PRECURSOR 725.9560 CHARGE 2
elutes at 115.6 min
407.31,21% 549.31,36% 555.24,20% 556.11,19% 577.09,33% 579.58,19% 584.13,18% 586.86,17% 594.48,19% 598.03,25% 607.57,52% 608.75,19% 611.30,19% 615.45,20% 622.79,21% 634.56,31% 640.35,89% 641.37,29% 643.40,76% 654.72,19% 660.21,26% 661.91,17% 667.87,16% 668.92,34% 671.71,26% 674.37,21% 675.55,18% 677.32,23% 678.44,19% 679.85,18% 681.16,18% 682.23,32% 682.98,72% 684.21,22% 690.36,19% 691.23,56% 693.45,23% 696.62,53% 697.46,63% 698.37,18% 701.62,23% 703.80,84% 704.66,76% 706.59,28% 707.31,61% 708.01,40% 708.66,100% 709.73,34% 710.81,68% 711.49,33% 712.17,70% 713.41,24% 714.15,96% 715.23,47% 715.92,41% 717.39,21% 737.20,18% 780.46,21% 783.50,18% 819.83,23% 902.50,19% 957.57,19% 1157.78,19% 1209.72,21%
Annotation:
| m/z | ion |
|---|---|
| 407.31 | y4 |
| 902.50 | y9 |
| 1209.72 | y12 +PPL |
| 549.31 | b5 |
| 1157.78 | b11 |
| 674.37 | y7-H2O |
Sequence: KLPPLPLTLALGAF (confidence 0.60); or another sequence or form (confidence 0.40)

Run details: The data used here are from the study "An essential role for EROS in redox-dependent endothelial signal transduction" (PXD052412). Origin (species): Homo sapiens. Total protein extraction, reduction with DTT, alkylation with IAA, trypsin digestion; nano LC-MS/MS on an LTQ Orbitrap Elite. Conditions of this sample: strain: HUVEC; material: cells. The protease here was trypsin. Spectra were recorded on LTQ Orbitrap Elite using CID fragmentation. Fragment masses are of low resolution, good to about 0.5 m/z.